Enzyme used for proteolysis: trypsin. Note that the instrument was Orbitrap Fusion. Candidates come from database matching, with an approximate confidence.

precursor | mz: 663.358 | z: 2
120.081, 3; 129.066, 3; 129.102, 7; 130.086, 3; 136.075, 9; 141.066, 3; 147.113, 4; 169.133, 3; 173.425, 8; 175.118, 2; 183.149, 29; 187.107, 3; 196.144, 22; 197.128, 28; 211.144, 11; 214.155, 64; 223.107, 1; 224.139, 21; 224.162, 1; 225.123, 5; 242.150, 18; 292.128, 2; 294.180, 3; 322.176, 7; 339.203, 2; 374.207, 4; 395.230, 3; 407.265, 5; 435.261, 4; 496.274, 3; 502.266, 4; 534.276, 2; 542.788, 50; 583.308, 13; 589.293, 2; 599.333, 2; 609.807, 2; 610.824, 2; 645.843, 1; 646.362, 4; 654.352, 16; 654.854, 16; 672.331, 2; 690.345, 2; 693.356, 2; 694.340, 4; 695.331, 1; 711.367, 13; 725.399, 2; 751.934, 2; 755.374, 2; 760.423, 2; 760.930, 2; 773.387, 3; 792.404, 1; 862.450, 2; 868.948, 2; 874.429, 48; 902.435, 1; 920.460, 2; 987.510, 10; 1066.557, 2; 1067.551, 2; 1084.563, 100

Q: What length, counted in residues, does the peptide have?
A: Its length is 11 residues.

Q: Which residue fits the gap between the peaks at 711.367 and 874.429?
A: For a gap of 163.062, the match is tyrosine (Y), with residue mass 163.063.

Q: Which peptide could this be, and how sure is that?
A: QLPIYQSTTFK
P(correct): 99%

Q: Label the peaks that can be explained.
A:
- imm. F, 120.081
- y1-H2O, 129.102
- y1-NH3, 130.086
- imm. Y, 136.075
- y1, 147.113
- int(LP-CO), 183.149
- int(LP), 211.144
- a2, 214.155
- b2-H2O, 224.139
- b2-NH3, 225.123
- b2, 242.150
- int(YQ), 292.128
- y2, 294.180
- b3-NH3, 322.176
- b3, 339.203
- int(PIY), 374.207
- y3, 395.230
- b4-NH3, 435.261
- y4, 496.274
- int(PIYQ), 502.266
- y9-NH3^2, 534.276
- y9^2, 542.788
- y5, 583.308
- int(PIYQS), 589.293
- y10^2, 599.333
- parent-H2O^2, 654.352
- parent-NH3^2, 654.854
- int(PIYQST), 690.345
- y6-H2O, 693.356
- y6-NH3, 694.340
- y6, 711.367
- b6-H2O, 725.399
- y7, 874.429
- y8, 987.510
- y9-H2O, 1066.557
- y9-NH3, 1067.551
- y9, 1084.563

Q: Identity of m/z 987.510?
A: The ion y8 gives the peak at m/z 987.510; it corresponds to the last 8 residues (IYQSTTFK), charge 1+.

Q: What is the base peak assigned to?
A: m/z 1084.563 is y9: the last 9 residues (PIYQSTTFK), charge 1+.

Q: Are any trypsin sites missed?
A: None were missed.